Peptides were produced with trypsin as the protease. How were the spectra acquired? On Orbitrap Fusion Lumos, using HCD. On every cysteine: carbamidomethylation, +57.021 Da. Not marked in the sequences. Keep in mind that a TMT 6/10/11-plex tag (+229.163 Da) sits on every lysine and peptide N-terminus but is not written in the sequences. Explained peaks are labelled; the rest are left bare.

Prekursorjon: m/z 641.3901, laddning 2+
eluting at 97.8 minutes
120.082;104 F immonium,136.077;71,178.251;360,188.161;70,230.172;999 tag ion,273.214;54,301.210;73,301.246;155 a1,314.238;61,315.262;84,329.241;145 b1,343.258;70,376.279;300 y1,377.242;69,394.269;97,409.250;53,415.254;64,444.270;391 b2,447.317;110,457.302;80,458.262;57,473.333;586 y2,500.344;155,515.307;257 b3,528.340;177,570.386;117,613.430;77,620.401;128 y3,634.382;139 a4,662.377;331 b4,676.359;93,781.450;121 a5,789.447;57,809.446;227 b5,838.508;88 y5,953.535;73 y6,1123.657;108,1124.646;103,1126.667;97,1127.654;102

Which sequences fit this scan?
VDAFFPK (high, 99%)

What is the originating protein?
ATP-dependent helicase/nuclease subunit A (addA, B8FXD7), residues 779 to 785.

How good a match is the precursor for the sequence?
Error in ppm: +9.5 (calculated m/z 641.3840).

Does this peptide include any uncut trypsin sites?
Zero.